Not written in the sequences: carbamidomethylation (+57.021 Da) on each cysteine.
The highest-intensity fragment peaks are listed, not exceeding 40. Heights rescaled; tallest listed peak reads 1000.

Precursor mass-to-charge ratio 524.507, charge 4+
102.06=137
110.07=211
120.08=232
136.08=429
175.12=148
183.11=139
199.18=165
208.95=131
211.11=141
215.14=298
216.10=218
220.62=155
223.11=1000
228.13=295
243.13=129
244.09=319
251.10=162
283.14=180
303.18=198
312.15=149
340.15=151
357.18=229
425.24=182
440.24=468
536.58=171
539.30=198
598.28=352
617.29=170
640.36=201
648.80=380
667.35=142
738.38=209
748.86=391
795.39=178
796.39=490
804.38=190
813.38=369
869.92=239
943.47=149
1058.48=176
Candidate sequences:
1. INELESLTHDSSETVHQR [very strong, 99%]
Chemical formula: C86H139N27O34
Intensity explained: 58%
Cleavages seen: 13 of 17
Observed mass: 2093.999 Da
Order taken from the database: I1-N2, S6-L7, S11-E13
Marked peaks: E immonium (102.06) | H immonium (110.07) | y(1) (175.12) | b(2)-17 (211.11) | internal LT (215.14) | internal NE-28 (216.10) | y(3)^2+ (220.62) | b(2) (228.13) | internal EL (243.13) | internal NE (244.09) | y(2) (303.18) | b(3)-17 (340.15) | b(3) (357.18) | y(3) (440.24) | y(4) (539.30) | y(10)^2+ (598.28) | y(5) (640.36) | y(11)^2+ (648.80) | y(13)^2+ (748.86) | y(14)-18^2+ (804.38) | y(14)^2+ (813.38) | y(15)^2+ (869.92) | y(8) (943.47) | y(9) (1058.48)

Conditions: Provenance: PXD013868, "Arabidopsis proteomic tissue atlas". The sample under study is from Arabidopsis thaliana. The proteins underwent trypsin digestion. Instrument: Q Exactive HF; fragmentation: HCD.